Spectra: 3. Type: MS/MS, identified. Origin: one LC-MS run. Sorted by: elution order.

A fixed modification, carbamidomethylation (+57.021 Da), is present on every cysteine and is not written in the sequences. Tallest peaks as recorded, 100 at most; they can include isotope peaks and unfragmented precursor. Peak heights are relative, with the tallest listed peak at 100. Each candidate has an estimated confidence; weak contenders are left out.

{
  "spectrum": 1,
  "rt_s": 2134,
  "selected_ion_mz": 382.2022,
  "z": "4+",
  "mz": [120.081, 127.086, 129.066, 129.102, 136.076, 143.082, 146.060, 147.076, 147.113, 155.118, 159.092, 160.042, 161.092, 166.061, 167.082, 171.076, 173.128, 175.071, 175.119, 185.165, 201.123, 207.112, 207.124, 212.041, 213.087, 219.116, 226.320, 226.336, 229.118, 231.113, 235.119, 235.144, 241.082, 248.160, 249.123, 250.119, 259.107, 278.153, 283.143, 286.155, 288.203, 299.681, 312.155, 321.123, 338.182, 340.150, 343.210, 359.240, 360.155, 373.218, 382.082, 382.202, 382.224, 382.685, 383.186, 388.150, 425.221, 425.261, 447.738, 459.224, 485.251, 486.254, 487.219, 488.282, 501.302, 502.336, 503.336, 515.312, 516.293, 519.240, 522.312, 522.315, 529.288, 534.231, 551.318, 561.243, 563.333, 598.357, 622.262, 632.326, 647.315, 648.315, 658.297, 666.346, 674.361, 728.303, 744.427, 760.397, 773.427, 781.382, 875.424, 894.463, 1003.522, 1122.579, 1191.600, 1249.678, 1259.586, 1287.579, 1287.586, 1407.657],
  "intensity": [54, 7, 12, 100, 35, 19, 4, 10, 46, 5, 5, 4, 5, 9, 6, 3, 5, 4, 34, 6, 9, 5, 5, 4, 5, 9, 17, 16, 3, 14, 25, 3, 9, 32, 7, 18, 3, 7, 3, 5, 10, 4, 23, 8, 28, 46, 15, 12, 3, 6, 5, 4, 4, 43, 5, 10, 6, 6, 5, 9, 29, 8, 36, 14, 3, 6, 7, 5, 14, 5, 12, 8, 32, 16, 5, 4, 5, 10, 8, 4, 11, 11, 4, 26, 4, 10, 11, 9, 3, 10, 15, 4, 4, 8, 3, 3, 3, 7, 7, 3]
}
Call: SSTKDLLFRDDTK 99%
Labelled peaks:
ion	m/z
y1-H2O	129.102
immonium F	120.081
y1	147.113
y2	248.160
a2	147.076
y6	781.382
y9	1122.579
b5	519.240
y7^2+	447.738
b6	632.326
b2	175.071
y7	894.463
p^4+	382.202

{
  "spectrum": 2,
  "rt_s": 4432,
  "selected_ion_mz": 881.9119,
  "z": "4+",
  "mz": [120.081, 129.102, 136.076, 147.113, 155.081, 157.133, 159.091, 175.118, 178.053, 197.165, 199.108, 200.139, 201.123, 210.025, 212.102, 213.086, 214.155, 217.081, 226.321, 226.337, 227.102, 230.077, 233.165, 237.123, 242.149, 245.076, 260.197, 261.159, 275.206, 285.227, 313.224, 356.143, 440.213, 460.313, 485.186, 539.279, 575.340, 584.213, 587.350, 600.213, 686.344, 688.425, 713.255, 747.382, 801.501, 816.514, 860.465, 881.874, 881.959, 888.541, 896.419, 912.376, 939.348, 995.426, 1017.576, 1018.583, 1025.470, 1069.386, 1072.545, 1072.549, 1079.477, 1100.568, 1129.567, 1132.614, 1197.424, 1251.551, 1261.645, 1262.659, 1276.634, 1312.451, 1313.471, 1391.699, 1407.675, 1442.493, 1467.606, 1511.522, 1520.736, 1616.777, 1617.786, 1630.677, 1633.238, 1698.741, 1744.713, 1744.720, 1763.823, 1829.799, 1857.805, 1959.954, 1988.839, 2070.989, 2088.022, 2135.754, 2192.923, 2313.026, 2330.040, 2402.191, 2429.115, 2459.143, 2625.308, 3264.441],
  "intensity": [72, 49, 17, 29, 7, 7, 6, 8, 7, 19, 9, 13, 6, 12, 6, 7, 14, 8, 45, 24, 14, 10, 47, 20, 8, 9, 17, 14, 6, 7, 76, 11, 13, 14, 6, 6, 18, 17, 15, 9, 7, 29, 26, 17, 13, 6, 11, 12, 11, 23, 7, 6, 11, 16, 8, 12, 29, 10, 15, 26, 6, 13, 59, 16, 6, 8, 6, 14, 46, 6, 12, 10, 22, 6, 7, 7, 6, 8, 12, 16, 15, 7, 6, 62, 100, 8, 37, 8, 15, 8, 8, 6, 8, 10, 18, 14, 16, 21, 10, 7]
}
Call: LFPGGLDQKDMHGDSEYNIMFGPDICGPGTKK 90%
Labelled peaks:
ion	m/z
immonium F	120.081
y11	1129.567
y1-H2O	129.102
a2	233.165
y12	1276.634
y1	147.113
y13	1407.675
immonium Y	136.076
y7	747.382
y6	587.350
y10	1072.545
b2	261.159
PGGLD internal	440.213
y15-NH3	1617.786
y8	860.465
y2	275.206
PGG internal	212.102
Likely co-fragmented peptide: KAIPPGCGDEPEEEDESILDTVIK, 3+, precursor 881.09. Ions: b2 200.139, y2 260.197, b3 313.224, y4 460.313, y5 575.340, y6 688.425, y8 888.541, y9 1017.576, b10 1025.470, y10 1132.614, y11 1261.645

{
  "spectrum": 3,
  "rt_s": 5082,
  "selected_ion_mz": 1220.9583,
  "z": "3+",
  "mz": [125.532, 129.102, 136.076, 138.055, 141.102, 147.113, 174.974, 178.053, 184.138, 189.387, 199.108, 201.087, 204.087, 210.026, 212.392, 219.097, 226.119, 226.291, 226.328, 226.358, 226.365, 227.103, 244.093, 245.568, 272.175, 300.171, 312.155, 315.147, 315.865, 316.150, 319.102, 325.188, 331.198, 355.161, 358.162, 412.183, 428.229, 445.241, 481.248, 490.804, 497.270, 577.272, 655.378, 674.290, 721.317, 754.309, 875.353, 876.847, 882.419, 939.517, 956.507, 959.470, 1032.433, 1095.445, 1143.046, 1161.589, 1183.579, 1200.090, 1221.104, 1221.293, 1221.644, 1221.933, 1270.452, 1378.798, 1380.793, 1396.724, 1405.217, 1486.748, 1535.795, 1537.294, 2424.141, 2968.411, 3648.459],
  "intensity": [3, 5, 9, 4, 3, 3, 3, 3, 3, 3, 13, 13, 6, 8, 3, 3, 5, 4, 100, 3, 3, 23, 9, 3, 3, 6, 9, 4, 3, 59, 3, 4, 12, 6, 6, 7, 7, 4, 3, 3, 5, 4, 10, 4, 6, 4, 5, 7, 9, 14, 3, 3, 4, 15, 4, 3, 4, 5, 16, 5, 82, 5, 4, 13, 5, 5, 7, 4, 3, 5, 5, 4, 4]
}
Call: IWQYVYSKDQLQTFSEEHPVLLTEAPLNPSK 90%
Labelled peaks:
ion	m/z
y13	1378.798
y3	331.198
y6	655.378
immonium Y	136.076
b3	428.229
b2	300.171
y1-H2O	129.102
y4	445.241
b9	1183.579
y1	147.113
y9	956.507
y27^2+	1535.795
a2	272.175

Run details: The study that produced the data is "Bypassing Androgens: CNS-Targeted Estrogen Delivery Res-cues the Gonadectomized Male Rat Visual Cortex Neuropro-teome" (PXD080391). The sample was prepared from Rattus norvegicus. Visual cortex homogenized in 8 M urea, reduced, alkylated, trypsin digested, C18 cleanup; nanoLC on PepMap Neo C18 with Orbitrap Exploris 480, positive mode, DDA (90 min gradient) and DIA (60 min, variable 8 m/z windows). The peptides result from digestion with trypsin. Instrument used: Orbitrap Exploris 480.